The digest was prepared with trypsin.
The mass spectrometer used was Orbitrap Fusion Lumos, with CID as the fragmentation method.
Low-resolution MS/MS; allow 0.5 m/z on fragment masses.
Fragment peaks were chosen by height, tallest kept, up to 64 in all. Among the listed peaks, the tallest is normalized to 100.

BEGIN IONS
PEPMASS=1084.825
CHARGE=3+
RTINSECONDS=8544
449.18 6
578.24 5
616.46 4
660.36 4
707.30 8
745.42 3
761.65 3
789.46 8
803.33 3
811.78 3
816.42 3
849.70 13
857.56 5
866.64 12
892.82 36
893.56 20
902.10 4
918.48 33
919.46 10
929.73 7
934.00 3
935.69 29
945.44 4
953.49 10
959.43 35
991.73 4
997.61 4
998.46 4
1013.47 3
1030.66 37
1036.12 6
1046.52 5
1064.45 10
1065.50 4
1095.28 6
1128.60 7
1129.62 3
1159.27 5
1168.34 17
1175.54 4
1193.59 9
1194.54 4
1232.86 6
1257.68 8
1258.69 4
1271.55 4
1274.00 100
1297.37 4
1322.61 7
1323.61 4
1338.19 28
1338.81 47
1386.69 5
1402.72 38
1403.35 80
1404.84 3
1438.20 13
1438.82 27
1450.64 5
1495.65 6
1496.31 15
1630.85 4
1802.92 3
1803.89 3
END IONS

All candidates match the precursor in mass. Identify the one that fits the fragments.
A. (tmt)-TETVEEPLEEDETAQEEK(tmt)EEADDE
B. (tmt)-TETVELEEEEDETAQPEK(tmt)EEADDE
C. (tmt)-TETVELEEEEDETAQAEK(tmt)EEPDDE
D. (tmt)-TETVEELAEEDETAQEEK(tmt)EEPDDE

A: (tmt)-TETVEEPLEEDETAQEEK(tmt)EEADDE.

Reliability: 0.99
Ions assigned: {"449.18": "y(4)+", "578.24": "y(5)+", "707.30": "y(6)+", "1064.45": "y(7)+", "1193.59": "y(8)+", "1322.61": "y(9)+", "1450.64": "y(10)+", "934.00": "y(14)++", "1168.34": "y(18)++", "1232.86": "y(19)++", "1297.37": "y(20)++", "660.36": "b(4)+", "789.46": "b(5)+", "918.48": "b(6)+", "1128.60": "b(8)+", "1257.68": "b(9)+", "1386.69": "b(10)+", "1630.85": "b(12)+", "866.64": "b(13)++", "1802.92": "b(14)+", "902.10": "b(14)++", "1030.66": "b(16)++", "1274.00": "b(18)++", "1338.19": "b(19)++", "1402.72": "b(20)++", "1438.20": "b(21)++", "1495.65": "b(22)++", "1046.52": "y(7)-H2O+", "1175.54": "y(8)-H2O+", "997.61": "b(7)-H2O+", "857.56": "b(13)-H2O++", "892.82": "b(14)-H2O++", "919.46": "b(6)+ isotope", "1065.50": "y(7)+ isotope", "1129.62": "b(8)+ isotope", "1194.54": "y(8)+ isotope", "1258.69": "b(9)+ isotope", "1323.61": "y(9)+ isotope", "1803.89": "b(14)+ isotope"}